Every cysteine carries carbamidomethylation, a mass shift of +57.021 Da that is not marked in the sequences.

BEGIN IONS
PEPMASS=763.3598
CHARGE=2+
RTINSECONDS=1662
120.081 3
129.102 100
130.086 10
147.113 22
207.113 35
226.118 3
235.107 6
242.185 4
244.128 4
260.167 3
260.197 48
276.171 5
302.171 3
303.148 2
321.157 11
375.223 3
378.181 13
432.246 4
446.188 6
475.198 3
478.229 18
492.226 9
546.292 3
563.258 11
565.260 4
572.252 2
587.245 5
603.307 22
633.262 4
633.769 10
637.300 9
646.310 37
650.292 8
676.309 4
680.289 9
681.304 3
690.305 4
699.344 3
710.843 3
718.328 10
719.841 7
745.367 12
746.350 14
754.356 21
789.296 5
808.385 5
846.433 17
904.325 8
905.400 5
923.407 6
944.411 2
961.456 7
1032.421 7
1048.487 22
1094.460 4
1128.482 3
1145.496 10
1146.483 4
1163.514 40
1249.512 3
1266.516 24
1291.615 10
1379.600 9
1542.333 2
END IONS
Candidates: {"SFKDSDKDGNGDLK": "secure, 99%"}
Mods: none
Chemical formula: C63H100N18O26
Calculated mass: 1524.7056 Da
Mass error: -0.4 ppm
Share of listed intensity explained: 81%
Species: Mus musculus
Observed mass: 1524.705 Da
Peak assignments:
129.102  y1-H2O
260.197  y2
1163.514  y11
646.310  y12²⁺
207.113  a2
1266.516  b12
147.113  y1
1048.487  y10
603.307  y6
754.356  precursor-H2O²⁺
478.229  b4
846.433  y8
718.328  y7
633.769  b12²⁺
130.086  y1-NH3
1145.496  y11-H2O
1291.615  y12
637.300  y12-H2O²⁺
680.289  b6
1379.600  b13
961.456  y9
719.841  y13²⁺
235.107  b2
923.407  b8
446.188  internal-KDSD
905.400  b8-H2O
276.171  internal-FK
808.385  b7
690.305  b13²⁺
242.185  y2-H2O
1146.483  y11-NH3
244.128  internal-KD
1094.460  b10
432.246  y4
565.260  b5
710.843  y13-H2O²⁺
120.081  F immonium
546.292  y5
375.223  y3
681.304  b13-H2O²⁺
1249.512  b12-NH3

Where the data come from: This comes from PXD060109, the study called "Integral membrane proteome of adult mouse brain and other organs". Taxon: Mus musculus. Sample conditions: genotype: wild type; material: kidney; extract: integral membrane fraction (carbonate-extracted); time: adult. The digestion used trypsin.